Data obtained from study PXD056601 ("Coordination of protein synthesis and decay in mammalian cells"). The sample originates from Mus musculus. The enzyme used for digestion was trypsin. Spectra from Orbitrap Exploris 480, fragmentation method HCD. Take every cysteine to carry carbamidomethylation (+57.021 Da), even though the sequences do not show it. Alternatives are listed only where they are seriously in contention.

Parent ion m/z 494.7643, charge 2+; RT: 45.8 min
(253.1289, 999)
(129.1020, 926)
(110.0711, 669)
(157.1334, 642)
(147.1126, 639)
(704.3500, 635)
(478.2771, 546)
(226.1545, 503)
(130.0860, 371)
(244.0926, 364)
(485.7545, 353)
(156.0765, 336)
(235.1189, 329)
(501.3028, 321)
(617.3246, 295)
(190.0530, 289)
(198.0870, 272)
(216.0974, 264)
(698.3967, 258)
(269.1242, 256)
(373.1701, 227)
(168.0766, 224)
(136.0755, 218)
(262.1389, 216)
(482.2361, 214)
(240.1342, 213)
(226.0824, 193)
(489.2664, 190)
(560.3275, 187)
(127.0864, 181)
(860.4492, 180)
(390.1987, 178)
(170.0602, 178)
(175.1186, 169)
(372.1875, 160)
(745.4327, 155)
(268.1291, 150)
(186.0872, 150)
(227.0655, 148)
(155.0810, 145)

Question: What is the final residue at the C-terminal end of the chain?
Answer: H = histidine.

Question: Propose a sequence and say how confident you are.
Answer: QDGPLPKPH
Chance of being right: 99%

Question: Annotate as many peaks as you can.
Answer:
y1 156.0765
y2 253.1289
y4 478.2771
y7 745.4327
b2 244.0926
y2-H2O 235.1189
b2-H2O 226.0824
b2-NH3 227.0655
a2 216.0974
p-H2O++ 485.7545
imm. H 110.0711

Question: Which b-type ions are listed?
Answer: b2.

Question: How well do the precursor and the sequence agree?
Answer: Calculated m/z 494.7642 implies an error of +0.3 ppm.

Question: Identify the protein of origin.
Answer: Vesicle-associated membrane protein-associated protein A (Vapa, Q9WV55), residues 155 to 163.

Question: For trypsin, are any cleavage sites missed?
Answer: The peptide contains none.